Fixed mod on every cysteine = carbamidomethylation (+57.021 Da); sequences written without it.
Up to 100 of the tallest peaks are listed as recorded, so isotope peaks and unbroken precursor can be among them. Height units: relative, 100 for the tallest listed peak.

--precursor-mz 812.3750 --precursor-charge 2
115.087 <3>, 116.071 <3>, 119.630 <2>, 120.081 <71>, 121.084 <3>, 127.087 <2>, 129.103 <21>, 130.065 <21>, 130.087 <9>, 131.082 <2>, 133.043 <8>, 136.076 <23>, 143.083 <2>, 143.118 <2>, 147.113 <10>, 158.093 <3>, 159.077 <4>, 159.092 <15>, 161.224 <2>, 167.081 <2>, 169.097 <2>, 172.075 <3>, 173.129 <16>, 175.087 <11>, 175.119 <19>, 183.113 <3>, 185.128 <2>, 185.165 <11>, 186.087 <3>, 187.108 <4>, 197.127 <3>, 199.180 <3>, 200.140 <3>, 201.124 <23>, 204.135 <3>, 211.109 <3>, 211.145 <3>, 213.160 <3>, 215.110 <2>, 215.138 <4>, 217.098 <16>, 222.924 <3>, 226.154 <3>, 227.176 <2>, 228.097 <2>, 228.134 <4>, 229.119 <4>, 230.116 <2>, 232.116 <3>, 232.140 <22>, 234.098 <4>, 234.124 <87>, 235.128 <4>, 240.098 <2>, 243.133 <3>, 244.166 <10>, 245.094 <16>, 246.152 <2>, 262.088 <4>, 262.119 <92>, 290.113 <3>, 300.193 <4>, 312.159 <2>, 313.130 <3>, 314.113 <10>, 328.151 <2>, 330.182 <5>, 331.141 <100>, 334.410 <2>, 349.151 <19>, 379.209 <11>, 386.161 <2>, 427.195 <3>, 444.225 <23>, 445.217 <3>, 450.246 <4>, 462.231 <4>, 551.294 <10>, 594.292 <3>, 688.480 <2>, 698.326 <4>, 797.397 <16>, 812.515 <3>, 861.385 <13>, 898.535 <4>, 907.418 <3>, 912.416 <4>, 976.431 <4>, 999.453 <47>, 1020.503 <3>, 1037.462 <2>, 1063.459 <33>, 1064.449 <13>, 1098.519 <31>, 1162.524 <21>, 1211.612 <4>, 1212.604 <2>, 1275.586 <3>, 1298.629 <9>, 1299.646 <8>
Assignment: NFSLVSDYM(ox)TAFGR
P(correct): 99%
Modified residues: oxidation on M9
Elemental formula: C72H106N18O23S
Mass error: -2.7 ppm
Matched intensity: 73%
Backbone bonds with an ion: 12 of 13
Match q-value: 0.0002
Protein: Small ribosomal subunit protein bS18m (SMACR_02695, A0A8S8ZZX0)
Protein's organism: Sordaria macrospora
Fragment assignments: y1 at 175.119, y2 at 232.140, y3 at 379.209, y4 at 450.246, y5 at 551.294, y6 at 698.326, y7 at 861.385, y8 at 976.431, y9 at 1063.459, y10 at 1162.524, y11 at 1275.586, b2 at 262.119, b3 at 349.151, b4 at 462.231, y1-NH3 at 158.093, y2-NH3 at 215.110, y7-CH4SO at 797.397, y8-CH4SO at 912.416, y9-CH4SO at 999.453, y10-CH4SO at 1098.519, y11-CH4SO at 1211.612, y12-CH4SO at 1298.629, b2-NH3 at 245.094, b3-H2O at 331.141, b4-H2O at 444.225, b4-NH3 at 445.217, a2 at 234.124, internal VS-H2O at 169.097, internal SL-CO at 173.129, internal SL-H2O at 183.113, internal LV-CO at 185.165, internal VS at 187.108, internal SL at 201.124, internal LV at 213.160, internal SLV at 300.193, F immonium at 120.081, Y immonium at 136.076, F immonium 13C at 121.084, a2 13C at 235.128

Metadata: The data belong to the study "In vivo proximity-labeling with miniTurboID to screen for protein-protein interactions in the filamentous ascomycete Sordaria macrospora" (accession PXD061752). Source species: Sordaria macrospora. Sample conditions: material: mycelium, biotin affinity-enriched proteins; medium: Biomalt maize medium. Cleaved with trypsin. The spectra were recorded on Q Exactive HF. Peaks come from MaxQuant's processed lists, in which most multiply charged fragments are given as 1+.